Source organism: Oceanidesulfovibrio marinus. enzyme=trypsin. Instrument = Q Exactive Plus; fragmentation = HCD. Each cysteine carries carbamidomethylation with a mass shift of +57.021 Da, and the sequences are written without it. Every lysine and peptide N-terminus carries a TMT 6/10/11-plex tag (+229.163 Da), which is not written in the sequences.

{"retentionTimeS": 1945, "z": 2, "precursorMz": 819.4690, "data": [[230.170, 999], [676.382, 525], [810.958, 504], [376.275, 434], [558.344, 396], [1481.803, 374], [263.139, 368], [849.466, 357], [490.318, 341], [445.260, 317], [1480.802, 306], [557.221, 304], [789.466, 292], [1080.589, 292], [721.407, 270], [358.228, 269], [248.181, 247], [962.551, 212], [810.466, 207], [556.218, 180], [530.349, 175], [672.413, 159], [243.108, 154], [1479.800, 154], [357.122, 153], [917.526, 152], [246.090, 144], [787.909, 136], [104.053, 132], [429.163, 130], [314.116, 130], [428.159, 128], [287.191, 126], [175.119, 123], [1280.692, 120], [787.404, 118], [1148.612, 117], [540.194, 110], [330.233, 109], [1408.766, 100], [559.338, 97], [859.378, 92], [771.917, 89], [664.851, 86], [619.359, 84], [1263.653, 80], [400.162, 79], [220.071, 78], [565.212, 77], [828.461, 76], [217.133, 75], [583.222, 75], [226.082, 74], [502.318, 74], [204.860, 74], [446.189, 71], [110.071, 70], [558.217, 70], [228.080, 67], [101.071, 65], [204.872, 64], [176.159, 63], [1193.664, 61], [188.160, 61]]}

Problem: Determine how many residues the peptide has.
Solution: Its length is 11 residues.

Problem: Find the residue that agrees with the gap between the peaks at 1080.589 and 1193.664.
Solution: The two peaks differ by 113.075; this matches leucine or isoleucine (L/I), residue mass 113.084.

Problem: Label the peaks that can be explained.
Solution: y1 +K 376.275 | y2 +N 490.318 | y3 +E 619.359 | y4 +G 676.382 | y5 +L 789.466 | y6 +Q 917.526 | y7 +Y 1080.589 | y8 +I 1193.664 | y9 +S 1280.692 | b1 +G 287.191 | b2 +A 358.228 | b3 +S 445.260 | b4 +I 558.344 | b5 +Y 721.407 | b6 +Q 849.466 | b7 +L 962.551 | b9 +GE 1148.612 | a2 330.233 | a4 530.349 | parent-H2O^2 810.466 | parent-NH3^2 810.958 | immonium Q 101.071 | whole tag 230.170

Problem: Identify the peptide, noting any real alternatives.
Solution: GASIYQLGENK (very strong)

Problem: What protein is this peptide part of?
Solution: Formate dehydrogenase-N subunit alpha (fdnG, A0A6P1ZH23), residues 92 to 102.